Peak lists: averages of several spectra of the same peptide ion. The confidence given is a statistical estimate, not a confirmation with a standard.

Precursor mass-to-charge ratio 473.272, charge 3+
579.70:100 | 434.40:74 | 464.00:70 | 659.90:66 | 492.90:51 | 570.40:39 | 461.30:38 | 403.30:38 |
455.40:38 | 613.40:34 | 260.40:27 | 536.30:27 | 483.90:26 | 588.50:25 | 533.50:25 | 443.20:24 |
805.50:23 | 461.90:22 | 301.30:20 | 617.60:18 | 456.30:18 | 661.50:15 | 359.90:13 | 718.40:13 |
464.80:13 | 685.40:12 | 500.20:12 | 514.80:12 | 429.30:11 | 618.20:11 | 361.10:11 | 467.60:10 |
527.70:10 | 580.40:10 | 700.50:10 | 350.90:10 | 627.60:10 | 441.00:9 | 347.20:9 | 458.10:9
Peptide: RLETLSGQVSSLK
Confidence in the match: firm
Formula: C60H108N18O21 | Share of listed intensity explained: 52% | Source protein: Protein transport protein sft1 (sft1, Q09730) | Protein positions: 8-20 | Species: Schizosaccharomyces pombe
What each peak is:
mz,ion
260.40,y2
347.20,y3
350.90,b6^2+ or y7-H2O^2+
359.90,y7^2+
403.30,y8^2+
434.40,y4
443.20,b8^2+
467.60,parent-H2O^3+
492.90,b9^2+
500.20,b4
533.50,y5
536.30,b10^2+
579.70,b11^2+
613.40,b5
627.60,b12-H2O^2+
661.50,y6
700.50,b6
718.40,y7
805.50,y8

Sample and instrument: Sample origin: Schizosaccharomyces pombe. MS/MS fragmentation: CID. Expect fragment mass errors of up to 0.5 m/z.